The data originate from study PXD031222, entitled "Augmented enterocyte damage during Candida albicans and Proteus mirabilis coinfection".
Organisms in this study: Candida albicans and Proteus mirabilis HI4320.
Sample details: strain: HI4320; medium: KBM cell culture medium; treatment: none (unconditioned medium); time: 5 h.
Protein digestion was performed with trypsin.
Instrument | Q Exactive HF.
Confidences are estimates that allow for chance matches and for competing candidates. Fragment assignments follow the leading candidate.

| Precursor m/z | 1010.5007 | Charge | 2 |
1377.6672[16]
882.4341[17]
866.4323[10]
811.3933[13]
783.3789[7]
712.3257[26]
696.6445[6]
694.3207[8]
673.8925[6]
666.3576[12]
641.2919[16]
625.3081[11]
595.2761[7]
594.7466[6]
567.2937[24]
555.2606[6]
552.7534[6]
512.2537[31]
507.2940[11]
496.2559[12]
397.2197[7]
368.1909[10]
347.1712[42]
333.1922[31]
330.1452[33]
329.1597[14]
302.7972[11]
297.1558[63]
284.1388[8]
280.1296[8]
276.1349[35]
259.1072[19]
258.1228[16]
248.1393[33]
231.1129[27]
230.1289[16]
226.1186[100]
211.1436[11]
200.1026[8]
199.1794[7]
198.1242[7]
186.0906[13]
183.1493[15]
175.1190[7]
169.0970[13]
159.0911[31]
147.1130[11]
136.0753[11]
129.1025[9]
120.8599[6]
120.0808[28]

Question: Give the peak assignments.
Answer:
- y1 +K, 147.11
- y2 +W, 333.19
- y3 +Y, 496.26
- y4 +A, 567.29
- y5 +V, 666.36
- y7 +EA, 866.43
- y11, 1377.67
- b2 +QF, 276.13
- b3 +A, 347.17
- y1-H2O, 129.10
- b2-H2O, 258.12
- b2-NH3, 259.11
- b3-H2O, 329.16
- b3-NH3, 330.15
- b5-NH3, 555.26
- b6-H2O, 625.31
- a2, 248.14
- int AP, 169.10
- int PL-CO, 183.15
- int PQ-CO, 198.12
- int QA, 200.10
- int PL, 211.14
- int PQ, 226.12
- int APQ, 297.16
- int APQA, 368.19
- int PQAPL, 507.29
- int PLWD, 512.25
- int PLWDE, 641.29
- int PLWDEA, 712.33
- imm(F), 120.08
- imm(Y), 136.08
- imm(W), 159.09

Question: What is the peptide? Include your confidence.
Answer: QFAPQAPLWDEAVAYWK - high

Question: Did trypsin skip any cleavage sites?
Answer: None were missed.

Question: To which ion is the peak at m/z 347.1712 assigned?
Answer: The ion b3 accounts for m/z 347.1712: the first 3 residues (QFA), charge 1+.

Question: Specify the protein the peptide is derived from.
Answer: 3-isopropylmalate dehydratase large subunit (leuC, B4F196, Proteus mirabilis), residues 247 to 263.